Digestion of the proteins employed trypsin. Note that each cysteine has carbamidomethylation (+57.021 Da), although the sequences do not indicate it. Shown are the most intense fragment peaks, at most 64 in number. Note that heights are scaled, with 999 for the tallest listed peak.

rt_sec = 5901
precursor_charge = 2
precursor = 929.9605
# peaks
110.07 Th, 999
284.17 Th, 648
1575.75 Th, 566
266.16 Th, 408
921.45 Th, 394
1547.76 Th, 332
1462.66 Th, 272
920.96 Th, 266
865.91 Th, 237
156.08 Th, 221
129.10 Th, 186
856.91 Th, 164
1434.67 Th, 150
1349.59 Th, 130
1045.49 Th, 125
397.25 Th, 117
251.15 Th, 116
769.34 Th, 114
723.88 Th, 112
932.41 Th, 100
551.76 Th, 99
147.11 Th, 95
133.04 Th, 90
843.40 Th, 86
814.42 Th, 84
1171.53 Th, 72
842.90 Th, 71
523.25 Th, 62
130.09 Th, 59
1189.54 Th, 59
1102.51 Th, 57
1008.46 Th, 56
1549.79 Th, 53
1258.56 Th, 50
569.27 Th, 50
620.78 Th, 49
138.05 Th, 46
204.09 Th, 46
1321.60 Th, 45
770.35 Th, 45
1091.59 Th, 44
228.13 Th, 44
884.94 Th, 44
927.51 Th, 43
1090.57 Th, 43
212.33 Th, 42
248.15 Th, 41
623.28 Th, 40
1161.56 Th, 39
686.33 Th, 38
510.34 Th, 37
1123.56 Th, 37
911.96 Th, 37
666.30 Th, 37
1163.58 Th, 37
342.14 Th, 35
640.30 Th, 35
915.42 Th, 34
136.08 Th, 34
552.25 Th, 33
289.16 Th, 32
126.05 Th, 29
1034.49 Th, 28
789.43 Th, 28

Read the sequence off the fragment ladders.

The neutral mass is 1857.906 Da for the 2+ precursor at m/z 929.9605.

With water plus a proton (19.018) as the starting point, the y ladder from the C-terminus reads:
y1 147.11: +128.09 = K
y2 284.17: +137.06 = H
y3 397.25: +113.08 = L/I
y4 510.34: +113.09 = L/I
y ion 814.42: +304.08 = an open gap
y ion 927.51: +113.09 = L/I
y ion 1090.57: +163.06 = Y
Interval from the last y ion to the full peptide (MH+): 768.34 = an open gap

We read the b series from the N-terminus, starting from a proton (1.007):
b ion 569.27: +568.26 = an open gap
b ion 640.30: +71.03 = A
b ion 769.34: +129.04 = E
b ion 932.41: +163.07 = Y
b ion 1045.49: +113.08 = L/I
b ion 1102.51: +57.02 = G
b ion 1189.54: +87.03 = S
b ion 1349.59: +160.05 = C(+57.02)
b ion 1462.66: +113.07 = L/I
b ion 1575.75: +113.09 = L/I
Remaining mass between the last b ion and MH+ - H2O: 265.15 = a gap that may be H + K (this step gives no order)

The steps fix [568.26 Da]AEYLGSCLLHK, where a mass stands for residues that they leave open. Leu and Ile weigh the same, so both are written L.

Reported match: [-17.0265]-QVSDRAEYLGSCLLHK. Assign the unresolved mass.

Gap 568.26 -> [-17.0265]-QVSDR (568.261)
The peptide's calculated mass is 1857.904 Da.

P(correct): 99%
Interpreted peaks: [(110.07, "imm(H)"), (284.17, "y2"), (1575.75, "b14"), (266.16, "y2-H2O"), (921.45, "p-NH3²⁺"), (1547.76, "a14"), (1462.66, "b13"), (920.96, "p-H2O²⁺"), (129.10, "y1-H2O"), (856.91, "b15²⁺"), (1434.67, "a13"), (1349.59, "b12"), (1045.49, "b9"), (397.25, "y3"), (251.15, "internal LH"), (769.34, "b7"), (723.88, "y12²⁺"), (932.41, "b8"), (551.76, "b10²⁺"), (147.11, "y1"), (133.04, "imm(C(cam))"), (814.42, "y7"), (1171.53, "b11-H2O"), (523.25, "b9²⁺"), (130.09, "y1-NH3"), (1189.54, "b11"), (1102.51, "b10"), (569.27, "b5"), (927.51, "y8"), (1090.57, "y9"), (623.28, "b6-NH3"), (510.34, "y4"), (666.30, "b12-H2O²⁺"), (640.30, "b6"), (136.08, "imm(Y)")]